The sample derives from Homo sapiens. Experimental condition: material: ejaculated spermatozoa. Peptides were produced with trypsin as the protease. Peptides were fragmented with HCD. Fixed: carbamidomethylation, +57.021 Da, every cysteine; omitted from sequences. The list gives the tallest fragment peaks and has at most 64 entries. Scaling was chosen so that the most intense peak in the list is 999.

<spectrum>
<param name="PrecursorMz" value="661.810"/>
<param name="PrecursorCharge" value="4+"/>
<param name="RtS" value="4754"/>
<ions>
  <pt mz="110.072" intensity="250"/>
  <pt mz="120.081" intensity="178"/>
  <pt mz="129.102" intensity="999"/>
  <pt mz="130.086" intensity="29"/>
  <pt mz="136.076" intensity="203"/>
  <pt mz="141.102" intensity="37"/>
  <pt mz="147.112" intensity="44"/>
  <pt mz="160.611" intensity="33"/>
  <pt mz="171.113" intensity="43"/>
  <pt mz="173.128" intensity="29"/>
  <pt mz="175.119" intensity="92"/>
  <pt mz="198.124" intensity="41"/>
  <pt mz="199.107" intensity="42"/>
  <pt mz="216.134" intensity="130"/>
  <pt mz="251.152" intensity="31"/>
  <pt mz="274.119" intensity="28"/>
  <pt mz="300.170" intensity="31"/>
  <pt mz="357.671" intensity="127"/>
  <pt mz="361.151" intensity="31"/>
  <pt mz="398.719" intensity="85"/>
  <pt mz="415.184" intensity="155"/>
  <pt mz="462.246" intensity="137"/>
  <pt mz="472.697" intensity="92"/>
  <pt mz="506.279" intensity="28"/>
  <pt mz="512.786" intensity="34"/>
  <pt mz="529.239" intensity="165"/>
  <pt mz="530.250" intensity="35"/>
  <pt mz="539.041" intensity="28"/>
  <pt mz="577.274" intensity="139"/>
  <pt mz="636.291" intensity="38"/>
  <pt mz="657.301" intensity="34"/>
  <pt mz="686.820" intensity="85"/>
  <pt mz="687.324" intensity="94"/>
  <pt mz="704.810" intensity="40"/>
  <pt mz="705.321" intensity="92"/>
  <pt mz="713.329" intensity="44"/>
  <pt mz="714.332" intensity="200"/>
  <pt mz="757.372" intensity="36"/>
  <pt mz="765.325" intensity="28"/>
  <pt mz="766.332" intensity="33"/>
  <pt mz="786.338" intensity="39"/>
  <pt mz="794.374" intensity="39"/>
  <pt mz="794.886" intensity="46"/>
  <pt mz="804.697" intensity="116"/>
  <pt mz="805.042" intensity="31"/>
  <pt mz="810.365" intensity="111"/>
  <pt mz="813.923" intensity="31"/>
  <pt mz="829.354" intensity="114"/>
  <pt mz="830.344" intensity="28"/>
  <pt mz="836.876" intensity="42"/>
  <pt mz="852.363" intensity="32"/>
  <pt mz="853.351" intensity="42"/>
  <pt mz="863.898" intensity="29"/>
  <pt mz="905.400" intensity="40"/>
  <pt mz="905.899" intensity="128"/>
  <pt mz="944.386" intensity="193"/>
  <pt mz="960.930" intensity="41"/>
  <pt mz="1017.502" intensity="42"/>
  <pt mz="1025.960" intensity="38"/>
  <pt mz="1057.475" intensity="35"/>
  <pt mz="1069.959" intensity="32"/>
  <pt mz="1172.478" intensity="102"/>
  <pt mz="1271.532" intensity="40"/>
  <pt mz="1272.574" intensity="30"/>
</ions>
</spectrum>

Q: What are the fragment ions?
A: immonium H (110.07); immonium F (120.08); immonium Y (136.08); y1 (175.12); b2-H2O (198.12); b2-NH3 (199.11); b2 (216.13); y5 2+ (357.67); y6 2+ (415.18); y3 (462.25); y7 2+ (472.70); y8 2+ (529.24); y4 (577.27); y10 2+ (636.29); p-H2O 4+ (657.30); b12 2+ (687.32); y11 2+ (704.81); y17 3+ (713.33); y5 (714.33); y12 2+ (786.34); b14 2+ (794.37); y20 3+ (810.37); y6 (829.35); y13 2+ (836.88); y14 2+ (905.40); y7 (944.39); y15-NH3 2+ (960.93); y16 2+ (1025.96); y8 (1057.48); y9 (1172.48)

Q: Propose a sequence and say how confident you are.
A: {"SKGSFSIQHTYHVDIN[Deamidated]DHDWTR": "secure"}

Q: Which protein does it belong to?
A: Semenogelin-2 (SEMG2, Q02383), residues 59 to 80.

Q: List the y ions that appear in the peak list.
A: y1, y3, y4, y5, y6, y7, y8, y9, y10, y11, y12, y13, y14, y16, y17 and y20.

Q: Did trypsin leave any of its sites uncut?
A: 1; cleavage was missed after K2.

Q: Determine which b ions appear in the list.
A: b2, b12 and b14.